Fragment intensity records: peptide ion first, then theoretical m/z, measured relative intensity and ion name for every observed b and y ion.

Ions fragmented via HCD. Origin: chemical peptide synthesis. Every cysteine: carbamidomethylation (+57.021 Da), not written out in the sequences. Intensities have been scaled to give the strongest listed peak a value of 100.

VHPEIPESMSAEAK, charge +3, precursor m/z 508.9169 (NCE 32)
147.113	28	y1
218.150	30	y2
237.135	61	b2
334.187	3	b3
337.187	3	b6²⁺
347.193	8	y3
418.230	11	y4
463.230	35	b4
475.218	18	y9²⁺
505.262	65	y5
576.314	100	b5
636.302	23	y6
723.334	58	y7
802.409	10	b7
852.377	20	y8
889.441	7	b8
949.430	16	y9

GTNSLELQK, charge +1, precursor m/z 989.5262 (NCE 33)
147.113	17	y1
159.076	9	b2
273.119	16	b3
275.171	43	y2
360.151	51	b4
388.255	100	y3
473.235	29	b5
517.298	76	y4
602.278	38	b6
630.382	22	y5
715.362	19	b7
717.414	16	y6
831.457	12	y7
843.421	6	b8

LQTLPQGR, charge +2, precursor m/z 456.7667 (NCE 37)
175.119	26	y1
229.130	11	y4²⁺
232.140	8	y2
242.150	26	b2
343.198	22	b3
360.199	4	y3
400.225	5	y7²⁺
457.252	100	y4
570.336	24	y5
671.383	87	y6
799.442	7	y7

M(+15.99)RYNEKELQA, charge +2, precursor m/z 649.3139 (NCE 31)
218.114	63	y2
304.144	13	b2
331.198	23	y3
419.697	6	b6²⁺
467.207	9	b3
484.219	89	b7²⁺
540.761	74	b8²⁺
581.250	26	b4
588.335	8	y5
604.790	44	b9²⁺
710.293	100	b5
838.388	44	b6
967.430	86	b7
994.484	5	y8
1080.514	49	b8

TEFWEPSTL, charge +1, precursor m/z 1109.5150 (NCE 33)
132.102	4	y1
231.098	100	b2
233.150	40	y2
320.182	18	y3
378.166	85	b3
417.234	98	y4
564.245	30	b4
693.288	41	b5

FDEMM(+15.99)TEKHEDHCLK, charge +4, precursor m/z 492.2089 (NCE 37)
147.113	100	y1
263.103	35	b2
420.228	32	y3
469.711	22	y7²⁺
533.759	18	y8²⁺
557.286	50	y4
648.804	25	y10²⁺
672.313	26	y5
722.321	18	y11²⁺
801.356	17	y6
938.415	37	y7